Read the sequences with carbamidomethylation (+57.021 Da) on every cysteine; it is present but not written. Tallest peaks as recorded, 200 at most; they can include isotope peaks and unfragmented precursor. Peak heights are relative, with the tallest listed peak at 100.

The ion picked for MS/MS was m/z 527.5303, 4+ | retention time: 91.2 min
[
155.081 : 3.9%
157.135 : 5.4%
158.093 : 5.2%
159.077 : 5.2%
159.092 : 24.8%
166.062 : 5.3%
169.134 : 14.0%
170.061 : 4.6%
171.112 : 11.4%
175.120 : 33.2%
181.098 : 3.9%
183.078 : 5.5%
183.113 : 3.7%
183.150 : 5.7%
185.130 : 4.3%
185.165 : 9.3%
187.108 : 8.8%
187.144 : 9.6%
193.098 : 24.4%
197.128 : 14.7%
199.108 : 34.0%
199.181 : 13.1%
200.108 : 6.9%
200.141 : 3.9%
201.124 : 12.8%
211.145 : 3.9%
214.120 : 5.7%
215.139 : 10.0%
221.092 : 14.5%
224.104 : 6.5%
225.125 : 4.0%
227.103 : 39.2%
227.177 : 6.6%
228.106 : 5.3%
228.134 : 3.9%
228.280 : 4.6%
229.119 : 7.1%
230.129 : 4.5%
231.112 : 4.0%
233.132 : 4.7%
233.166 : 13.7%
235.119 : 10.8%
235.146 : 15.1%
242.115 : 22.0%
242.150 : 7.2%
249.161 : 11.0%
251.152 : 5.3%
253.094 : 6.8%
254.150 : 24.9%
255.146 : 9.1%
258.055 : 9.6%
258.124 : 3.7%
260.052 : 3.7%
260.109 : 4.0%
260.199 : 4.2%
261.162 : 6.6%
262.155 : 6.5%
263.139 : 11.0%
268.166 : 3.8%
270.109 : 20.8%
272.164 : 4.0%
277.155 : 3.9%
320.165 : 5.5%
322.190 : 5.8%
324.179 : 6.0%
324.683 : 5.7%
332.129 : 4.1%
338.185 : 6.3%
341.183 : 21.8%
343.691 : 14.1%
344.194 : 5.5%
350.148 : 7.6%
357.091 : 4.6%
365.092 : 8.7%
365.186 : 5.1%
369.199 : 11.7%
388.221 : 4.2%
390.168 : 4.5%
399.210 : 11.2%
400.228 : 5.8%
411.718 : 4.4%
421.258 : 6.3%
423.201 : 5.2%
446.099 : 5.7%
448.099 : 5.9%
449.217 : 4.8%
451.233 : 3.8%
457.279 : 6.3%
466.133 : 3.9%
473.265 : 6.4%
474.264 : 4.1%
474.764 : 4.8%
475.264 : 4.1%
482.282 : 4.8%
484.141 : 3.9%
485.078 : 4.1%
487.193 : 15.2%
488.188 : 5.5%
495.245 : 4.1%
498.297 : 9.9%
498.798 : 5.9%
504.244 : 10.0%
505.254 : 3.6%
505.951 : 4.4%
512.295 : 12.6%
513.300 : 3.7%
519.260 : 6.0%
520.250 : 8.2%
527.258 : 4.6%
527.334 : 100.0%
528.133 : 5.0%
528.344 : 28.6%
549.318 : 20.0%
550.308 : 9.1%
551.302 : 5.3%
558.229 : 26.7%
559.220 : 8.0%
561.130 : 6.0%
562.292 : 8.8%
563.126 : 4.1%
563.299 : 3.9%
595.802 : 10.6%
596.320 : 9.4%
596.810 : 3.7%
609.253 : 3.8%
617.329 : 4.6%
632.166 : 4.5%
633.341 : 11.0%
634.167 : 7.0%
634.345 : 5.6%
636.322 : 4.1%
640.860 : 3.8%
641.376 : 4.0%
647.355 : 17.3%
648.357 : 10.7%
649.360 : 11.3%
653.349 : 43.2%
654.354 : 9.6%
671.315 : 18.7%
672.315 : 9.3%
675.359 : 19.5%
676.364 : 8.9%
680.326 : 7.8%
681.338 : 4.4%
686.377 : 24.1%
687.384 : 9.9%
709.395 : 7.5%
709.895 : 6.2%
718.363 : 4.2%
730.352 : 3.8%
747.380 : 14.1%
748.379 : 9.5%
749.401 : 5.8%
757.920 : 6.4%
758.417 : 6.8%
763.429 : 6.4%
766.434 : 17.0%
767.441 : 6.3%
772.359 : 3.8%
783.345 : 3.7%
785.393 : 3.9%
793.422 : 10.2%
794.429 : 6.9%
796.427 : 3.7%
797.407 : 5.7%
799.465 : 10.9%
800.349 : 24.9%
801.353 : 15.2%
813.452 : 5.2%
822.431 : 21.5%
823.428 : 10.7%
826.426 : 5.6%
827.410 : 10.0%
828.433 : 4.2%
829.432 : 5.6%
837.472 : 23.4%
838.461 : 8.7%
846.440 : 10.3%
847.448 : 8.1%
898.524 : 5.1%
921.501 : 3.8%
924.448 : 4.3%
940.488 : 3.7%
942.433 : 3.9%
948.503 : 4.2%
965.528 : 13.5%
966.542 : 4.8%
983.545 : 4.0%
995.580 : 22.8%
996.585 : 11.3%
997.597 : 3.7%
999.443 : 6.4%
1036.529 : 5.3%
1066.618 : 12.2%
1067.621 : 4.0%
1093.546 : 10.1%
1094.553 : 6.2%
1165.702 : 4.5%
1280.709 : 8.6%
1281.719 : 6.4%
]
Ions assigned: y1-NH3 (158.09), b2 (171.11), y1 (175.12), y5++ (343.69), y5++ isotope (344.19), y6++ (400.23), y3 (421.26), y12+++ (473.27), y8++ (498.30), y8++ isotope (498.80), y4 (549.32), y11++ (640.86), y5 (686.38), y5 isotope (687.38), y12++ (709.40), y12++ isotope (709.90), y13-NH3++ (749.40), y13++ (757.92), y13++ isotope (758.42), y6 (799.47), y14-NH3++ (829.43), y7 (898.52), b8 (942.43), y8 (995.58), y8 isotope (996.59), y8 2nd isotope (997.60), y9 (1066.62), y9 isotope (1067.62), y10 (1165.70), y11 (1280.71), y11 isotope (1281.72)
What it could be:
  LGYVCPHDVAPVLHQFVR: very strong
PTMs: only the fixed ones
Calculated mass: 2106.0833 Da
Precursor mass error: +4.2 ppm
Cleavages seen: 13 of 17
Taxon: Bombyx mori
Measured neutral mass: 2106.092 Da

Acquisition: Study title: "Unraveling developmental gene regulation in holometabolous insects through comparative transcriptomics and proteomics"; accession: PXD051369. Sample from Bombyx mori. Sample details: material: whole animal; time: egg, freshly laid (white); stage: egg. Proteolysis: trypsin. Acquisition: HCD on Orbitrap Exploris 480.